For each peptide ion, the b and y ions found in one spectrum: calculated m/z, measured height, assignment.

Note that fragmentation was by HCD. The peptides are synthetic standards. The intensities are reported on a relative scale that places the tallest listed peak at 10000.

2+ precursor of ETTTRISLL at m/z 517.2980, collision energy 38
132.1019 7314 y1
231.0975 1022 b2
245.1860 2146 y2
332.2180 210 y3
589.2940 1738 b5
601.4032 1552 y5
702.4509 3516 y6
789.4101 2874 b7
803.4985 10000 y7
902.4942 1135 b8
904.5462 1666 y8

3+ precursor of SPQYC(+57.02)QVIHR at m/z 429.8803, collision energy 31
156.5926 535 y2(2+)
175.1190 5483 y1
185.0921 1360 b2
213.1346 621 y3(2+)
312.1779 6011 y2
313.1506 251 b3
406.7134 1000 y6(2+)
425.2619 10000 y3
476.2140 1186 b4
488.2451 954 y7(2+)
524.3303 4077 y4
552.2744 164 y8(2+)
600.8008 477 y9(2+)
636.2446 603 b5
652.3889 2421 y5
764.3032 572 b6
812.4196 1783 y6
975.4829 610 y7

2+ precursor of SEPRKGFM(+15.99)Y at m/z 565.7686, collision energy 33
182.0812 842 y1
217.0819 3679 b2
329.1166 1052 y2
401.7140 202 b7(2+)
409.2049 34 y6(2+)
457.7313 10000 y7(2+)
470.2358 381 b4
475.2317 836 b8(2+)
476.1850 133 y3
522.2526 283 y8(2+)
598.3307 671 b5
655.3522 485 b6
661.3014 350 y5
802.4206 1373 b7
817.4025 227 y6
914.4553 4246 y7
949.4560 164 b8

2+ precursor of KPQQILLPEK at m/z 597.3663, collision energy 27
147.1128 2059 y1
226.1550 1062 b2
276.1554 612 y2
298.1818 69 b5(2+)
354.7238 256 b6(2+)
373.2082 10000 y3
411.2658 130 b7(2+)
459.7922 150 b8(2+)
482.2722 142 b4
484.7924 102 y8(2+)
486.2922 1331 y4
524.3135 75 b9(2+)
533.3188 3723 y9(2+)
595.3562 784 b5
599.3763 713 y5
708.4403 1698 b6
712.4603 432 y6
821.5244 7754 b7
840.5189 683 y7
918.5771 163 b8
968.5775 887 y8
1047.6198 1570 b9
1065.6302 2156 y9

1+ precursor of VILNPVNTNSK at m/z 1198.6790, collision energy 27
213.1598 526 b2
348.1878 399 y3
440.2867 972 b4
449.2354 936 y4
537.3395 934 b5
563.2784 4426 y5
636.4079 956 b6
750.4509 837 b7
759.3995 10000 y7
851.4985 1404 b8
873.4424 3386 y8
986.5266 2360 y9
1052.5735 463 b10

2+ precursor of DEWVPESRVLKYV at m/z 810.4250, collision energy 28
245.0768 1209 b2
281.1496 834 y2
409.2445 633 y3
431.1561 7861 b3
522.3286 100 y4
530.2245 1598 b4
545.8164 2017 y9(2+)
595.3506 558 y10(2+)
670.3539 104 b11(2+)
688.3903 605 y11(2+)
751.8856 1763 b12(2+)
752.9116 294 y12(2+)
777.4981 97 y6
864.5302 589 y7
993.5728 174 y8
999.4531 77 b8
1090.6255 10000 y9
1098.5215 195 b9
1189.6940 766 y10
1211.6055 595 b10
1339.7004 358 b11
1375.7732 109 y11

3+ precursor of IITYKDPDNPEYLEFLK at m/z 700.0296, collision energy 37
147.1128 7168 y1
227.1754 10000 b2
260.1969 6016 y2
328.2231 2108 b3
407.2653 7490 y3
519.7789 2642 y8(2+)
536.3079 5850 y4
619.3813 300 b5
649.3920 5220 y5
682.8403 565 y11(2+)
740.3538 168 y12(2+)
804.4012 972 y13(2+)
812.4553 7036 y6
885.9329 166 y14(2+)
936.4567 153 y15(2+)
941.4979 2542 y7
946.4880 715 b8
1038.5507 7222 y8
1152.5935 1361 y9
1267.6205 572 y10
1364.6732 4778 y11
1479.7002 1208 y12
1607.7952 341 y13

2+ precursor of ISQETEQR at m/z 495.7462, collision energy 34
175.1190 3240 y1
201.1234 1326 b2
303.1775 2908 y2
432.2201 795 y3
533.2678 4121 y4
662.3104 5591 y5
790.3690 5068 y6
877.4010 10000 y7

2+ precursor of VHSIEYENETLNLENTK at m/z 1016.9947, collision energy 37
147.1128 668 y1
237.1346 10000 b2
248.1605 1200 y2
324.1666 4150 b3
362.2034 1755 y3
437.2507 262 b4
491.2460 1008 y4
551.2460 112 b9(2+)
566.2933 975 b5
604.3301 970 y5
718.3730 1181 y6
729.3566 414 b6
831.4570 542 y7
858.3992 302 b7
932.5048 494 y8
972.4421 258 b8
1101.4847 264 b9
1175.5902 262 y10
1202.5323 205 b10
1304.6328 176 y11
1315.6165 93 b11
1429.6594 83 b12
1467.6962 109 y12
1596.7388 100 y13

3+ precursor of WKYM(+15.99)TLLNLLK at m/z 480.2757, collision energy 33
147.1128 3259 y1
187.1441 508 y3(2+)
260.1969 3223 y2
300.7076 117 y5(2+)
315.1815 432 b2
363.6676 275 b5(2+)
373.2809 1627 y3
478.2449 294 b3
487.3239 4084 y4
600.4079 10000 y5
625.2803 287 b4
626.8703 2095 y10(2+)
713.4920 1910 y6
726.3279 1036 b5
814.5397 1295 y7
839.4120 366 b6
961.5751 528 y8
1066.5391 231 b8
1124.6384 309 y9

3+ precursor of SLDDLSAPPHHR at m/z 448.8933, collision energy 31
175.1190 1300 y1
201.1234 3491 b2
225.1220 496 y3(2+)
273.6484 927 y4(2+)
312.1779 1124 y2
316.1503 1155 b3
322.1748 6616 y5(2+)
357.6934 790 y6(2+)
401.2094 873 y7(2+)
431.1772 1085 b4
449.2368 1006 y3
457.7514 887 y8(2+)
515.2649 331 y9(2+)
546.2896 3474 y4
572.7783 1009 y10(2+)
643.3423 10000 y5
714.3794 2101 y6
801.4114 3530 y7
914.4955 253 y8
1029.5225 67 y9

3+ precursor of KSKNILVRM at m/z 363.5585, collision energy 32
150.0583 877 y1
216.1343 1969 b2
306.1594 1066 y2
344.2292 509 b3
405.2278 10000 y3
518.3119 7847 y4
571.3562 827 b5
631.3960 2205 y5
745.4389 2189 y6

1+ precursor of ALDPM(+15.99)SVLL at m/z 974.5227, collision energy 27
300.1554 201 b3
397.2082 308 b4
631.2756 1697 b6
675.3746 5557 y6
730.3440 10000 b7
790.4015 275 y7
843.4280 4060 b8